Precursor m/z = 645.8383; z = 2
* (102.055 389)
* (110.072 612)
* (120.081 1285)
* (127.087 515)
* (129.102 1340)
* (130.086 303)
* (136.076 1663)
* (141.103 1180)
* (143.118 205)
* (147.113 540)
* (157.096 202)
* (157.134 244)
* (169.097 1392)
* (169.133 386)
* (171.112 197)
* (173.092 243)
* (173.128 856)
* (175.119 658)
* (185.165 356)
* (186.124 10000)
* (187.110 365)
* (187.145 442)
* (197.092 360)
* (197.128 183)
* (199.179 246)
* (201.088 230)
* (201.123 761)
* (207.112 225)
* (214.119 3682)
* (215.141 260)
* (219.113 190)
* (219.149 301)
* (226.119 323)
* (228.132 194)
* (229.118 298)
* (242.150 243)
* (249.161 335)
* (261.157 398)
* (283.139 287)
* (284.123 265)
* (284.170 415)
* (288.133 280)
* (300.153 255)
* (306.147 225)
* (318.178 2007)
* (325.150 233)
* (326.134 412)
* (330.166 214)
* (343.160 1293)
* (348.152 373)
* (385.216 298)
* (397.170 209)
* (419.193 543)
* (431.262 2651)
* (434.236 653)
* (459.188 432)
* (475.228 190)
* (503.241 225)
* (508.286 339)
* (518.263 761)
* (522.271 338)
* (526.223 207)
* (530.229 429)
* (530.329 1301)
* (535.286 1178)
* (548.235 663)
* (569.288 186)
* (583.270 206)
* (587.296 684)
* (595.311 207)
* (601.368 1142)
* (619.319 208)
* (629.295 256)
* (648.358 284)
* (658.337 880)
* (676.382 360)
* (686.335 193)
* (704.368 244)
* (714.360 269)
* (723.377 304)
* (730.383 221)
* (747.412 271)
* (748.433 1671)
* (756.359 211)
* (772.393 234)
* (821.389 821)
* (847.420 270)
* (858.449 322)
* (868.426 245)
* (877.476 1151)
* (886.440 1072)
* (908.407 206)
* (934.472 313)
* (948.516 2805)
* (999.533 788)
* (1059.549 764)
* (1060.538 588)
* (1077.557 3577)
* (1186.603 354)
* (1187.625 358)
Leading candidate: NVEAEFAVIGNK
Certainty: 0.99
Runners-up: -
PTMs: none; Elemental formula: C57H91N15O19; Share of listed intensity explained: 59%; Bond coverage: 10 of 11; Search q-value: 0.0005
Peak identities:
mz,ion
102.06,imm. E
120.08,imm. F
129.10,y1-H2O
130.09,y1-NH3
143.12,int. AV-CO
147.11,y1
171.11,int. AV
173.09,int. EA-CO
186.12,a2
197.09,b2-NH3
201.09,int. EA
201.12,int. VE-CO
214.12,b2
219.11,int. FA
229.12,int. VE
261.16,y2
300.15,int. VEA
318.18,y3
325.15,b3-H2O
326.13,b3-NH3
343.16,b3
397.17,b4-NH3
419.19,int. AEFA
431.26,y4
530.33,y5
601.37,y6
748.43,y7
877.48,y8
948.52,y9
1059.55,y10-H2O
1060.54,y10-NH3
1077.56,y10

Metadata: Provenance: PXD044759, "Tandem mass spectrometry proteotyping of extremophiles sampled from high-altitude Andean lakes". Cells grown in liquid culture; proteins loaded on SP3 beads, reduced, alkylated and trypsin-digested; peptides analysed by shotgun LC-MS/MS on a Q Exactive HF. The sample: organism: unclassified Chromatiaceae bacterium; strain: isolate SS13; material: cells. Digestion was done with trypsin. Acquisition instrument: Q Exactive HF.